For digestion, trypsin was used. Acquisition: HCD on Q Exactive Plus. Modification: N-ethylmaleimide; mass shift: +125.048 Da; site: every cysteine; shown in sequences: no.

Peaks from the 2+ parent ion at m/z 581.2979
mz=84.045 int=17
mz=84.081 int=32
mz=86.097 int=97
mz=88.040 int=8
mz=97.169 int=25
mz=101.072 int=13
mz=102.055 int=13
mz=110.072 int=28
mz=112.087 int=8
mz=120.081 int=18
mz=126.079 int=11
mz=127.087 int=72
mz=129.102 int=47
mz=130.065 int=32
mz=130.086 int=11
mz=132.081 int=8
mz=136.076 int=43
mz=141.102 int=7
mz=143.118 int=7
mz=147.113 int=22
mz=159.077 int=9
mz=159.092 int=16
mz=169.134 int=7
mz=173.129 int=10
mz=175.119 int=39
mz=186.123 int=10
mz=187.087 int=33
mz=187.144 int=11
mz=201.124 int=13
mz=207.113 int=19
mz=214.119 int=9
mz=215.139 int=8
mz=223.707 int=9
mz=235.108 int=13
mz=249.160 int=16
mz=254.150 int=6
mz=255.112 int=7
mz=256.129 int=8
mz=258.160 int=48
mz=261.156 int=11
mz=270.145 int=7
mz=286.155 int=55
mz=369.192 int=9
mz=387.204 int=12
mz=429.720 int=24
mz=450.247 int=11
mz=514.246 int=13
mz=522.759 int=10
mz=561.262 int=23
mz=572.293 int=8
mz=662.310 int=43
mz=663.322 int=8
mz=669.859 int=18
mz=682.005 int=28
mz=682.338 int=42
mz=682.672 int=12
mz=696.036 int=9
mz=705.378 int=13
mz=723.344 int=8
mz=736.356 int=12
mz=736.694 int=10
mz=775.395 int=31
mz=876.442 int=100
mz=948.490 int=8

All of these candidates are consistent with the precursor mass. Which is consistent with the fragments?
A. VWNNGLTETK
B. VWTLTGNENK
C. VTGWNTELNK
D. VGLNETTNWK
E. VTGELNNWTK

(B)
Looking at matched b and y ions, we get 4 for A, 8 for B, 3 for C, 1 for D and 3 for E.

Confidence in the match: near certain, 99%
Ion assignments: 876.44 = y_8 | 86.10 = imm L/I | 286.16 = b_2 | 258.16 = a_2 | 129.10 = y_1-H2O | 662.31 = y_6 | 84.08 = imm K-NH3 | 775.40 = y_7 | 429.72 = y_8-H2O 2+ | 561.26 = y_5 | 147.11 = y_1 | 84.05 = imm E-H2O | 159.09 = imm W | 102.06 = imm E | 387.20 = b_3 | 261.16 = y_2 | 130.09 = y_1-NH3 | 522.76 = y_9-H2O 2+ | 369.19 = b_3-H2O | 572.29 = precursor-H2O 2+